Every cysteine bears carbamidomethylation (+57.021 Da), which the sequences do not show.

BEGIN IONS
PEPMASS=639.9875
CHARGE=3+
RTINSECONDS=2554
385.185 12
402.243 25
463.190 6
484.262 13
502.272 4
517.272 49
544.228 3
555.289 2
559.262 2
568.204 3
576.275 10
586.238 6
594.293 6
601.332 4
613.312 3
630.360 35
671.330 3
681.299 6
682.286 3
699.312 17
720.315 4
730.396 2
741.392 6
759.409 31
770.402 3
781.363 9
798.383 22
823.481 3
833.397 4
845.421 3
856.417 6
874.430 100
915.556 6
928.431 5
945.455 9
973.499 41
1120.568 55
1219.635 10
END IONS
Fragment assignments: y4 402.24 | y5 517.27 | b5 586.24 | y6 630.36 | b6-H2O 681.30 | b6-NH3 682.29 | b6 699.31 | y7-H2O 741.39 | y7 759.41 | b7-NH3 781.36 | b7 798.38 | y8-H2O 856.42 | y8 874.43 | b8-NH3 928.43 | b8 945.46 | y9 973.50 | y10 1120.57 | y11 1219.64
Best match: E[Methyl]NAPCIVFVDEIDAVGR - very likely
Modifications: methylation on E1
Chemical formula: C83H132N22O28S
Precursor mass error: +5.4 ppm
Matched intensity: 82%
Bond coverage: 9 of 16
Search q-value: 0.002
Precursor neutral mass: 1916.941 Da
Residues the ladder does not order: E1-C5, A14-R17

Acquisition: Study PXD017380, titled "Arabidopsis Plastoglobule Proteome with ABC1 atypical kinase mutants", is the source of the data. The sample derives from Arabidopsis thaliana. Recorded for this sample: strain: Col-0; time: 2.5 weeks growth; medium: soil, 16 hour photoperiod. The proteins had been digested by trypsin. MS used: Q Exactive.